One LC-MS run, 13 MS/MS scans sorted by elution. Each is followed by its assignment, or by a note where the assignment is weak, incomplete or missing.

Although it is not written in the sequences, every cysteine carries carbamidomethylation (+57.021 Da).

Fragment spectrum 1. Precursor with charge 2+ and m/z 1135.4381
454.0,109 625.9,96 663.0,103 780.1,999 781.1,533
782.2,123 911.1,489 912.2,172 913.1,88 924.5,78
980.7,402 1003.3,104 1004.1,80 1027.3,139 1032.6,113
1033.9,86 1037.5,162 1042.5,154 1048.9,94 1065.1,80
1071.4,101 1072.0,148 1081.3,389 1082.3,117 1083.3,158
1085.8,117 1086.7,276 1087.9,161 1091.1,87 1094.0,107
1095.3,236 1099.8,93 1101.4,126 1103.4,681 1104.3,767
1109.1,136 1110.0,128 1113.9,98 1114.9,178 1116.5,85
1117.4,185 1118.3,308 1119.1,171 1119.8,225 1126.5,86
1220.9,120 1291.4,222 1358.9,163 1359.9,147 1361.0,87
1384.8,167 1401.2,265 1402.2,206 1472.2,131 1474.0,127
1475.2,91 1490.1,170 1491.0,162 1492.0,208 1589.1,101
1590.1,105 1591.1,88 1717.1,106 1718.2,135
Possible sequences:
1. M(ox)YGGGAGAGMNM(ox)GGDMPGGDYSGK (prob. 0.55)
2. M(ox)YGGGAGAGMNMGGDM(ox)PGGDYSGK (prob. 0.20)
3. MYGGGAGAGM(ox)NM(ox)GGDMPGGDYSGK (prob. 0.05)
Ions assigned, assuming the first: 454.0 y4, 625.9 y6, 780.1 y8, 911.1 y9, 1083.3 y11, 1401.2 y14, 980.7 y22++, 1490.1 b16, 1065.1 y11-H2O, 663.0 b8-H2O, 1472.2 b16-H2O, 1126.5 precursor-H2O++, 781.1 y8 isotope, 912.2 y9 isotope, 1402.2 y14 isotope, 1491.0 b16 isotope

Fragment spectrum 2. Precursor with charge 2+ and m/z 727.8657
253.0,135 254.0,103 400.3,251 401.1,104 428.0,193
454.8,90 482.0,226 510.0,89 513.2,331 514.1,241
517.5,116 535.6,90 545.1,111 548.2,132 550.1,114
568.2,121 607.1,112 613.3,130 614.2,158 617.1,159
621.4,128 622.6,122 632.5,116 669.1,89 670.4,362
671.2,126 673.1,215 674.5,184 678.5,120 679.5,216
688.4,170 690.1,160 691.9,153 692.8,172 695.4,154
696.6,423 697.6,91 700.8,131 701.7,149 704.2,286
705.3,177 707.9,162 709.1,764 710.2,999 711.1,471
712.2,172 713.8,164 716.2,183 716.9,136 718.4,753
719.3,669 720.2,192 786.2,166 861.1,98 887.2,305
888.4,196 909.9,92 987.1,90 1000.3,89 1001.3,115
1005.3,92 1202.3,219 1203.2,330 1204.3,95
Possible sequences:
1. DHSDITLQELQR (prob. 0.99)
Modifications: none | Order not fixed by the main ion series: S3-D4, E9-R12
Ions assigned: 545.1 y4, 673.1 y5, 786.2 y6, 887.2 y7, 1000.3 y8, 1202.3 y10, 670.4 y11++, 253.0 b2, 454.8 b4, 568.2 b5, 669.1 b6, 550.1 b5-H2O, 718.4 precursor-H2O++, 888.4 y7 isotope

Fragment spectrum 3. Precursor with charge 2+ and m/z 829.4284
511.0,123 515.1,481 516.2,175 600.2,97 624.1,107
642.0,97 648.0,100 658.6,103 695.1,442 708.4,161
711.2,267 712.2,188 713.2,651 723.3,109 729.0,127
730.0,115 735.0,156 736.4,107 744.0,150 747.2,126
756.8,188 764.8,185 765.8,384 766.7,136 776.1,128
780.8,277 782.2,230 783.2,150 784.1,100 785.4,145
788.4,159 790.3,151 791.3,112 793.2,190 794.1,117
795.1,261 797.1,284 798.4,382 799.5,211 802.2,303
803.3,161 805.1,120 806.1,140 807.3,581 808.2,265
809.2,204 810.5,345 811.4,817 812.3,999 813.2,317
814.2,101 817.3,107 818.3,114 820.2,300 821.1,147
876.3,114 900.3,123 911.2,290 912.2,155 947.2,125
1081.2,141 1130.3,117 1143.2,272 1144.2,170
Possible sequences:
1. VSQDM(ox)GIEAPVPISAK (prob. 0.90)
Modifications: oxidation on M5 | Order not fixed by the main ion series: V1-S2, Q3-M5, G6-I7, P10-V11, P12-K16
Ions assigned: 515.1 y5, 711.2 y7, 782.2 y8, 911.2 y9, 1081.2 y11, 736.4 y14++, 747.2 b7, 947.2 b9, 1143.2 b11, 729.0 b7-H2O, 820.2 precursor-H2O++, 516.2 y5 isotope, 783.2 y8 isotope, 912.2 y9 isotope, 1144.2 b11 isotope

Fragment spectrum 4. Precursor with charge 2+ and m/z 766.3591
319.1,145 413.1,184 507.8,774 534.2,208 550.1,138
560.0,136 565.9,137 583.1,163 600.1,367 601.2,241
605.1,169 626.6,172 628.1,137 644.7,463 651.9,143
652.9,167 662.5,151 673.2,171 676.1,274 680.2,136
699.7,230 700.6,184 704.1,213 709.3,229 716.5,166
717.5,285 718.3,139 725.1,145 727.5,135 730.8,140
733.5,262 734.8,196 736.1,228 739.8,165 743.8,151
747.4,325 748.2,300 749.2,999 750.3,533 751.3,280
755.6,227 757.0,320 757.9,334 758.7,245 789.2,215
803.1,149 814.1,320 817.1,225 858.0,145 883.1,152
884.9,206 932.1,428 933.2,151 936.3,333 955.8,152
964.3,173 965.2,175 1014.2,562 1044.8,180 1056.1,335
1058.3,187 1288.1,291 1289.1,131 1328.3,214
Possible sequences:
1. WANNNPWGYQGKP (prob. 0.90)
Modifications: none | Order not fixed by the main ion series: A2-N5, P6-W7, G8-G11, K12-P13
Ions assigned: 932.1 y8, 673.2 y12++, 600.1 b5, 883.1 b7, 1288.1 b11, 1328.3 y12-NH3, 757.0 precursor-H2O++, 933.2 y8 isotope, 1289.1 b11 isotope

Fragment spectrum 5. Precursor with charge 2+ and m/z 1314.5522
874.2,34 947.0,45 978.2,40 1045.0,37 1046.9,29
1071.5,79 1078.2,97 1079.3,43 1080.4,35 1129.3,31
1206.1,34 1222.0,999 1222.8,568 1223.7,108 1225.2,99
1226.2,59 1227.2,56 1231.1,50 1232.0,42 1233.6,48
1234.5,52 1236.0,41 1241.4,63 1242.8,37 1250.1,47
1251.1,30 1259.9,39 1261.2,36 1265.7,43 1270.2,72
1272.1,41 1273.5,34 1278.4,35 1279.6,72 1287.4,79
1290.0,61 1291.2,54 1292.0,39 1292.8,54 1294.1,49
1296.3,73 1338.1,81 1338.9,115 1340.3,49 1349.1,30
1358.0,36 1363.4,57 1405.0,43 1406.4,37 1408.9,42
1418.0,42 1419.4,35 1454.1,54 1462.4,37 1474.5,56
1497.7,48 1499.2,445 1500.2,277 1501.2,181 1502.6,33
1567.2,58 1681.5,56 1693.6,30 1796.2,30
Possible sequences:
1. ASAAADDDDDDIDLFGEETEEEKK (prob. 0.90)
Modifications: none | Order not fixed by the main ion series: A1-D10, D11-L14, G16-K24
Ions assigned: 1078.2 y9, 1225.2 y10, 1681.5 y14, 947.0 b10, 874.2 y7-H2O, 1079.3 y9 isotope, 1226.2 y10 isotope

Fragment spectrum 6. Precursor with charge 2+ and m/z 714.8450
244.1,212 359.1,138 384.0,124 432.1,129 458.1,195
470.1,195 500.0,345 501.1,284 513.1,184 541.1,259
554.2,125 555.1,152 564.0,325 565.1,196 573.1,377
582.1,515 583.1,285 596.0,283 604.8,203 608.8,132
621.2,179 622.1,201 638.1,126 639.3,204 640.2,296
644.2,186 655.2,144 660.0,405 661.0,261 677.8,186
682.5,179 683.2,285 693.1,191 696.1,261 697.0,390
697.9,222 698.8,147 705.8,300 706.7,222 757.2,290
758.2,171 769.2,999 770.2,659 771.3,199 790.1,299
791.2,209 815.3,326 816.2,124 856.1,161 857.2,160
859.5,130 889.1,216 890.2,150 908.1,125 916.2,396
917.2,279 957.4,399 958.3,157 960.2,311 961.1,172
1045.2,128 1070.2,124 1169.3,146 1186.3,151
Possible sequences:
1. YGYEM(ox)PVDVLAR (prob. 0.99)
Modifications: oxidation on M5 | Order not fixed by the main ion series: Y1-G2, L10-R12
Ions assigned: 359.1 y3, 458.1 y4, 573.1 y5, 769.2 y7, 916.2 y8, 1045.2 y9, 604.8 y10++, 384.0 b3, 513.1 b4, 660.0 b5, 757.2 b6, 856.1 b7, 1070.2 b9, 555.1 y5-H2O, 655.2 y6-NH3, 705.8 precursor-H2O++, 758.2 b6 isotope, 917.2 y8 isotope

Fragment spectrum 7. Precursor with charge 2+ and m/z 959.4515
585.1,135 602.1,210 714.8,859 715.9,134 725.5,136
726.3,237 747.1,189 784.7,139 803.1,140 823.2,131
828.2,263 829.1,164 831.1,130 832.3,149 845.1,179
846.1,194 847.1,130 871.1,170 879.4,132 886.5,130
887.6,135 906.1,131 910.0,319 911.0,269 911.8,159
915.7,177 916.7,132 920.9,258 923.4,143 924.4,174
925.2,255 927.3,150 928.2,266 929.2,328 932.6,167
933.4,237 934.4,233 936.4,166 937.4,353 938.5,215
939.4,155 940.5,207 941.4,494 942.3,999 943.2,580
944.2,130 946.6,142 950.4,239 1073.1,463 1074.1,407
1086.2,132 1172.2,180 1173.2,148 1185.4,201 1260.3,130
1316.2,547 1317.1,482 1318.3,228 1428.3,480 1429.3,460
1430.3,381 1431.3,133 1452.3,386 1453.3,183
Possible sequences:
1. FNNLIGSVYYNDGNEAK (prob. 0.90)
Modifications: none | Order not fixed by the main ion series: F1-L4, G6-S7, N11-K17
Ions assigned: 747.1 y7, 910.0 y8, 1073.1 y9, 1172.2 y10, 1316.2 y12, 1429.3 y13, 602.1 b5, 845.1 b8, 585.1 b5-NH3, 828.2 b8-NH3, 950.4 precursor-H2O++, 829.1 b8-NH3 isotope, 1173.2 y10 isotope, 1317.1 y12 isotope, 1430.3 y13 isotope

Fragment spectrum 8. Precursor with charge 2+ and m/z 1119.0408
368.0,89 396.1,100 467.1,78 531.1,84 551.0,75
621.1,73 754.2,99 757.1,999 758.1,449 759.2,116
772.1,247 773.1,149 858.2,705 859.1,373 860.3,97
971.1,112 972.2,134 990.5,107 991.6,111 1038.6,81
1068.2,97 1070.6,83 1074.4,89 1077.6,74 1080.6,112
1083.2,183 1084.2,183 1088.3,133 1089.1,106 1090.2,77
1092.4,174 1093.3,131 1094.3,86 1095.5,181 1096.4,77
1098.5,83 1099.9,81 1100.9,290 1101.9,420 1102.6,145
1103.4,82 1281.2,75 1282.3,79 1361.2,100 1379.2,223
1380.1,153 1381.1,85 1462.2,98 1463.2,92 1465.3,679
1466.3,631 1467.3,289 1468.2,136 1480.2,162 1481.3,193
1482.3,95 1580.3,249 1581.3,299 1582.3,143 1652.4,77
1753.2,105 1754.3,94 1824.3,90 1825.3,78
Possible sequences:
1. EQGVATADPSYFITPENIER (prob. 0.99)
Modifications: none | Order not fixed by the main ion series: E1-Q2, G3-A7, P9-S10, Y11-F12, P15-E16, N17-R20
Ions assigned: 531.1 y4, 757.1 y6, 858.2 y7, 971.1 y8, 1281.2 y10, 1465.3 y12, 1580.3 y13, 990.5 y18++, 772.1 b8, 1379.2 b13, 1480.2 b14, 467.1 b5-H2O, 754.2 b8-H2O, 1361.2 b13-H2O, 758.1 y6 isotope, 773.1 b8 isotope, 859.1 y7 isotope, 1380.1 b13 isotope, 1466.3 y12 isotope, 1581.3 y13 isotope

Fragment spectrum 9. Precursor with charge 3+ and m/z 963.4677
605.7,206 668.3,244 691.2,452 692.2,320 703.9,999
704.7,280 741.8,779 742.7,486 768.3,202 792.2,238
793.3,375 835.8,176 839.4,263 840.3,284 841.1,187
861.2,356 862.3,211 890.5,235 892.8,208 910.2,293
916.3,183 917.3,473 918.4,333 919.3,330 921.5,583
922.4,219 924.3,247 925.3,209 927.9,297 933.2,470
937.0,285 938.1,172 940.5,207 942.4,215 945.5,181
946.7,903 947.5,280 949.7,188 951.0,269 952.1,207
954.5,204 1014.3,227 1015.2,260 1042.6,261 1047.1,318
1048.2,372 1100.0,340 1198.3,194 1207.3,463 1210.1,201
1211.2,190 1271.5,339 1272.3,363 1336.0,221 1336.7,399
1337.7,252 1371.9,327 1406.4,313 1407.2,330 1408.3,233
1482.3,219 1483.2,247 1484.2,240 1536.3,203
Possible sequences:
1. HEDLPVPTYSTLEPVYGEGSQLEEAK (prob. 0.99)
Modifications: none | Order not fixed by the main ion series: H1-V6, P7-L12, P14-V15, G19-L22
Ions assigned: 861.2 y8, 1047.1 y10, 1210.1 y11, 605.7 y11++, 1406.4 y13, 703.9 y13++, 768.3 y14++, 1100.0 y20++, 691.2 b6, 741.8 b13++, 921.5 b16++, 949.7 b17++, 1014.3 b18++, 1207.3 b22++, 1271.5 b23++, 1336.0 b24++, 1371.9 b25++, 862.3 y8 isotope, 1211.2 y11 isotope

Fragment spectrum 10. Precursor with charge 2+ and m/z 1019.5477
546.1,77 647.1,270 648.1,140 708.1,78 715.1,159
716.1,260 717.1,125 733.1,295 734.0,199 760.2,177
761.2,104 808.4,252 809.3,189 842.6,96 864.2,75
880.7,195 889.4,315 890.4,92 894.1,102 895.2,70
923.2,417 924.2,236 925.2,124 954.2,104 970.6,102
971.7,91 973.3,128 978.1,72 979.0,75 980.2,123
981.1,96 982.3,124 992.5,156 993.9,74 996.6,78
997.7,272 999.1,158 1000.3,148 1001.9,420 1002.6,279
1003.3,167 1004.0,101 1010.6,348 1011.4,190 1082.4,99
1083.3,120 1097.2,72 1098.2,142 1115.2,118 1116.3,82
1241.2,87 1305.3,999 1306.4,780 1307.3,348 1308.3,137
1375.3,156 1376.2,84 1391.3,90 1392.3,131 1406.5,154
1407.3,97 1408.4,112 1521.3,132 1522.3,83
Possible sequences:
1. LFQENTPSVVYITNLATK (prob. 0.90)
Modifications: none | Order not fixed by the main ion series: L1-F2, Q3-N5, P7-V10, N14-K18
Ions assigned: 546.1 y5, 647.1 y6, 760.2 y7, 923.2 y8, 1305.3 y12, 1406.5 y13, 889.4 y16++, 733.1 b6, 1115.2 b10, 715.1 b6-H2O, 716.1 b6-NH3, 1010.6 precursor-H2O++, 648.1 y6 isotope, 717.1 b6-NH3 isotope, 761.2 y7 isotope, 924.2 y8 isotope, 1116.3 b10 isotope, 1306.4 y12 isotope, 1407.3 y13 isotope

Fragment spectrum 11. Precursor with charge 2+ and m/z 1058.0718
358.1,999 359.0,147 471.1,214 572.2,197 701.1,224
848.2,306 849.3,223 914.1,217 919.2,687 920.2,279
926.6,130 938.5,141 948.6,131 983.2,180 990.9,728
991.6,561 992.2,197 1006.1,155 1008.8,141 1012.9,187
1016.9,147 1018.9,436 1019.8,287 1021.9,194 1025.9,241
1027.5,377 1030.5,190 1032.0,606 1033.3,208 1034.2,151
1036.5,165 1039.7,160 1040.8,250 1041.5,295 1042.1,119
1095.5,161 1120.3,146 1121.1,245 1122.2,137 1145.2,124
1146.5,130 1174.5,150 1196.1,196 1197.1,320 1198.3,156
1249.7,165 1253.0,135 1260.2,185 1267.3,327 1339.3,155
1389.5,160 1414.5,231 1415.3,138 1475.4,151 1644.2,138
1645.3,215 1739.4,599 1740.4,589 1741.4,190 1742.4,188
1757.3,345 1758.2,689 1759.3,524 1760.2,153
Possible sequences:
1. VQVLAESGADLIAFETIPNK (prob. 0.99)
Modifications: none | Order not fixed by the main ion series: V1-E6, S7-A9, P18-K20
Ions assigned: 358.1 y3, 471.1 y4, 572.2 y5, 701.1 y6, 848.2 y7, 919.2 y8, 1145.2 y10, 1260.2 y11, 1475.4 y14, 1267.3 b13, 1414.5 b14, 359.0 y3 isotope, 920.2 y8 isotope, 1415.3 b14 isotope

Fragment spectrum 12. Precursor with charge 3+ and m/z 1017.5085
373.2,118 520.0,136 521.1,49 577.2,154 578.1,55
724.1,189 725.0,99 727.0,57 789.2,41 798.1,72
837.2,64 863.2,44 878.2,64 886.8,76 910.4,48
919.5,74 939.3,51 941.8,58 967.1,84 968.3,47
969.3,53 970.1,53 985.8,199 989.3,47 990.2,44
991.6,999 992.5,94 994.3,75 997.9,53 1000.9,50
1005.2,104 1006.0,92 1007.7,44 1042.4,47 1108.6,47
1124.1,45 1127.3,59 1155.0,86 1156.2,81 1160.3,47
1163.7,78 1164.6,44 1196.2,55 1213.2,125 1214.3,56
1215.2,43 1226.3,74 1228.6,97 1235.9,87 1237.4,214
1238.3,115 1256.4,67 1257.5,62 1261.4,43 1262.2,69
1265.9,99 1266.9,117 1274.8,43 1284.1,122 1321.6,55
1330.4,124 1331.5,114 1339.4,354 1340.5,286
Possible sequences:
1. APAKDDSIPEISSAAELAAGDGFLFGFPTR (prob. 0.90)
Modifications: none | Order not fixed by the main ion series: A1-I8, P9-A15, E16-A19, D21-F23, P28-R30
Ions assigned: 373.2 y3, 520.0 y4, 577.2 y5, 724.1 y6, 837.2 y7, 1156.2 y10, 1213.2 y11, 798.1 b8, 727.0 b15++, 1163.7 b24++, 1237.4 b25++, 1265.9 b26++, 1339.4 b27++, 967.1 y8-NH3, 878.2 b9-NH3, 1155.0 b24-H2O++, 1228.6 b25-H2O++, 1330.4 b27-H2O++, 1284.1 y12 or y25++, 578.1 y5 isotope, 725.0 y6 isotope, 968.3 y8-NH3 isotope, 1214.3 y11 isotope

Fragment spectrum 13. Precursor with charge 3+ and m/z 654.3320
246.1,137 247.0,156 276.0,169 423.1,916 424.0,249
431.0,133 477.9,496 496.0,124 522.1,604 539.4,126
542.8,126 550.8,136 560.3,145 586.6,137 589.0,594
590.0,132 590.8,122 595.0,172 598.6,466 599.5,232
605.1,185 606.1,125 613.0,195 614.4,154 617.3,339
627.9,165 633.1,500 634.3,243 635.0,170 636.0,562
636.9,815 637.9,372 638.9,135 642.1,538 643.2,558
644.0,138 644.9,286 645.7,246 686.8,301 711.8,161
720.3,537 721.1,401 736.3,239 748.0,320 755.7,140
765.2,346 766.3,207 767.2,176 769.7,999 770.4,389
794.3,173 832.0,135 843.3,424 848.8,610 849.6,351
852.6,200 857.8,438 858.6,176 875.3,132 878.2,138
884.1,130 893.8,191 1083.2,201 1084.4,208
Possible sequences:
1. FVADGVFFAELNEVFTR (prob. 0.99)
Modifications: none | Order not fixed by the main ion series: F1-V2, A3-V6, F7-A9, N12-E13
Ions assigned: 276.0 y2, 423.1 y3, 522.1 y4, 765.2 y6, 878.2 y7, 686.8 y11++, 857.8 y15++, 247.0 b2, 589.0 b6, 477.9 b9++, 1083.2 b10, 598.6 b11++, 720.3 b13++, 769.7 b14++, 843.3 b15++, 893.8 b16++, 736.3 y12++ or b7, 424.0 y3 isotope, 590.0 b6 isotope, 766.3 y6 isotope

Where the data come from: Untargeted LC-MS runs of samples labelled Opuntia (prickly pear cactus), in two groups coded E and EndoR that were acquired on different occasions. Proteolytic enzyme: trypsin. The fragments were produced by CID. Fragment tolerance: 0.5 m/z.